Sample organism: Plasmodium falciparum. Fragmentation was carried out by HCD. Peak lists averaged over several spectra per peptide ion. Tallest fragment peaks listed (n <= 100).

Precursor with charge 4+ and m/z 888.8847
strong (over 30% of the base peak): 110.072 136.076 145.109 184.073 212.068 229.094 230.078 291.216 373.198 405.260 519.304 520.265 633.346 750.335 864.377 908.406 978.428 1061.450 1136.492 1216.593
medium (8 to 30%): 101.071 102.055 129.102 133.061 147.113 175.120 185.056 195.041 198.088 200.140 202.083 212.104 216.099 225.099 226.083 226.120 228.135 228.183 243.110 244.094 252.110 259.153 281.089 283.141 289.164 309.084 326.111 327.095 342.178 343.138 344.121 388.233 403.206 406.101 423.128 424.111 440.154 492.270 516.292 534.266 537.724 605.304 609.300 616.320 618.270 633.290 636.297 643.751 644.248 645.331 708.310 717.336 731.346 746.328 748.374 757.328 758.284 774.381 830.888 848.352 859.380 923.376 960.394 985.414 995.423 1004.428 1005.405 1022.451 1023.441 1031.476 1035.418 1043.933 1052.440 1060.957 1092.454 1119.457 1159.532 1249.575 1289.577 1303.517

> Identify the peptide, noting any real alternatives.
(itraq4)-NNFDNNNNNNINNYDNHNINNC(cam)DNNNK(itraq4) (confidence 99%)

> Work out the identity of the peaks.
m/z 110.072: H immonium
m/z 136.076: Y immonium
m/z 145.109: cleaved tag
m/z 259.153: b1
m/z 291.216: y1
m/z 342.178: internal-NNI
m/z 343.138: internal-NNN
m/z 344.121: internal-DNN
m/z 373.198: b2
m/z 388.233: y2-NH3
m/z 405.260: y2
m/z 492.270: a3
m/z 519.304: y3
m/z 520.265: b3
m/z 616.320: y4-NH3
m/z 618.270: b4-NH3
m/z 633.346: y4
m/z 748.374: y5
m/z 859.380: y20³⁺
m/z 908.406: y6
m/z 960.394: b7-NH3
m/z 995.423: y15-NH3²⁺
m/z 1004.428: y7-H2O
m/z 1022.451: y7
m/z 1023.441: y7 iso1
m/z 1052.440: y16-NH3²⁺
m/z 1060.957: y16²⁺
m/z 1061.450: y16²⁺ iso1
m/z 1119.457: y8-NH3
m/z 1136.492: y8
m/z 1249.575: y9

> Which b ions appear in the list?
b1, b2 and b3.

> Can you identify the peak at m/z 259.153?
m/z 259.153: b1, the first residue (N), charge 1+.

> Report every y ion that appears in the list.
y1, y2, y3, y4, y5, y6, y7, y8, y9, y16 and y20.